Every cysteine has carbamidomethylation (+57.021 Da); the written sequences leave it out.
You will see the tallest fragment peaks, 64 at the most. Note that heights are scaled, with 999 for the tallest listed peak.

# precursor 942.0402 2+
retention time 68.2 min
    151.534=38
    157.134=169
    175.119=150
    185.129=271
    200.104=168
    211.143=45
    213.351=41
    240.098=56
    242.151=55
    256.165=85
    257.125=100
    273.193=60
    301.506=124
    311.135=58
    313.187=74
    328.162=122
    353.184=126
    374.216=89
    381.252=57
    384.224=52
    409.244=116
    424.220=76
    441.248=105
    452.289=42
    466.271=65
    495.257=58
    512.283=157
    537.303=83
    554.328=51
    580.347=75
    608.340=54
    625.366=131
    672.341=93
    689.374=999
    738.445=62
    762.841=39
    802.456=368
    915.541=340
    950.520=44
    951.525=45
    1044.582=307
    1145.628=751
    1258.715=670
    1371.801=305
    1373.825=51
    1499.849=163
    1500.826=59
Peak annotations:
a2	157.134
y1	175.119
b2	185.129
int AQ	200.104
int LP	211.143
int QL	242.151
b3	256.165
int QQ	257.125
int LAQ	313.187
int AQQ	328.162
y4	374.216
b4	384.224
int LAQQ	441.248
b5-NH3	495.257
b5	512.283
b6-NH3	608.340
b6	625.366
y7-NH3	672.341
y7	689.374
b7	738.445
y8	802.456
y9	915.541
b9-H2O	950.520
b9-H2O M+1	951.525
y10	1044.582
y11	1145.628
y12	1258.715
y13	1371.801
y14	1499.849
Top hit: ALAQQLLTELLPFAGAAR
Confidence in the match: very strong
PTMs: none; Error: -0.9 ppm; Bond coverage: 12 of 17

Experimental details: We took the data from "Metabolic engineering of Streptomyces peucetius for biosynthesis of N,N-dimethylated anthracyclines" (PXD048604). Species sampled: Streptomyces peucetius subsp. caesius. Proteins were proteolysed with trypsin. Fragmentation was carried out by HCD, with Q Exactive HF as the instrument.